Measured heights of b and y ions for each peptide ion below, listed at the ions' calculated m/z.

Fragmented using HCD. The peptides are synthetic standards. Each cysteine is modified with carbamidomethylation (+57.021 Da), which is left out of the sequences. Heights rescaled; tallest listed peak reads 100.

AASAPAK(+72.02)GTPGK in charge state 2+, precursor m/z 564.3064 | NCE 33
[143.081,43] b2
[147.113,13] y1
[204.134,4] y2
[230.114,29] b3
[301.151,4] b4
[301.187,36] y3
[414.235,87] y8²⁺
[449.753,5] y9²⁺
[459.256,13] y5
[659.372,13] y6
[730.409,12] y7
[827.462,100] y8
[898.499,13] y9
[985.531,15] y10

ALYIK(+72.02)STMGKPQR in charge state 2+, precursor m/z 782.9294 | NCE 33
[175.119,18] y1
[185.128,22] b2
[348.192,61] b3
[400.230,57] y3
[461.276,7] b4
[528.325,7] y4
[552.795,15] y9²⁺
[585.347,26] y5
[609.337,19] y10²⁺
[661.392,4] b5
[690.869,17] y11²⁺
[716.387,21] y6
[747.411,3] y12²⁺
[817.435,29] y7
[904.467,100] y8
[1104.583,85] y9
[1217.667,32] y10
[1380.730,17] y11

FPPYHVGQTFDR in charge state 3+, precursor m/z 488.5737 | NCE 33
[175.119,37] y1
[219.111,2] y3²⁺
[245.128,11] b2
[290.146,4] y2
[321.655,1] b5²⁺
[371.190,1] b6²⁺
[437.214,11] y3
[480.238,48] y8²⁺
[505.245,1] b4
[538.262,18] y4
[561.770,9] y9²⁺
[610.296,25] y10²⁺
[642.303,1] b5
[658.823,15] y11²⁺
[666.321,8] y5
[723.342,100] y6
[822.410,61] y7
[959.469,26] y8
[1122.533,8] y9
[1219.585,3] y10